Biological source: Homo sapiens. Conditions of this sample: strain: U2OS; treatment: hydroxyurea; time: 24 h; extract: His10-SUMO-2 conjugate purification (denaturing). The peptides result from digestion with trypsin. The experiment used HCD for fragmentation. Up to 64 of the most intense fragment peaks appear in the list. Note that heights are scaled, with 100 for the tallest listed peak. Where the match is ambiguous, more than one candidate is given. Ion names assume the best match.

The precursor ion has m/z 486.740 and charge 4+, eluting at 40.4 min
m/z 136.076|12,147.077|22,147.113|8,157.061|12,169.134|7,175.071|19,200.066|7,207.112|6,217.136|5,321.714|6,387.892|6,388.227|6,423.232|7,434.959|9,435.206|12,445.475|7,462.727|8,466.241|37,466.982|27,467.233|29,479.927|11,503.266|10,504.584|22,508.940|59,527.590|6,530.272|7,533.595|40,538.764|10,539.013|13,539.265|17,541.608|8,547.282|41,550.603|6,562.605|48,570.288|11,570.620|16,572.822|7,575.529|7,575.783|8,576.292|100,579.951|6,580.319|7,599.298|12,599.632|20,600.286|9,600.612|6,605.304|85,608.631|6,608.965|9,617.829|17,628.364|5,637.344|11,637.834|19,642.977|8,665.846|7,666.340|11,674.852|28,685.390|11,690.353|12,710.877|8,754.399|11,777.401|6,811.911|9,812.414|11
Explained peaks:
147.113  y1 +K
387.892  y9³⁺
479.927  y11³⁺ +FE
508.940  y12³⁺ +S
547.282  y13³⁺ +D
576.292  y14³⁺ +S
605.304  y15³⁺ +S
572.822  y9-NH3²⁺
637.344  y10-NH3²⁺
710.877  y11-NH3²⁺
754.399  y12-NH3²⁺
811.911  y13-NH3²⁺
200.066  b2-H2O
388.227  y9³⁺+i
812.414  y13-NH3²⁺+i
Putative peptide: (+43.01)-SSSDSFEQFRRAAREK
Confidence in the match: 90%
Modifications: carbamylation on the N-terminus; Source protein: Bromodomain-containing protein 4 (BRD4, O60885); Protein positions: 1219-1234; Species: Homo sapiens; Residues whose order the peaks leave open: F6-E7, Q8-E15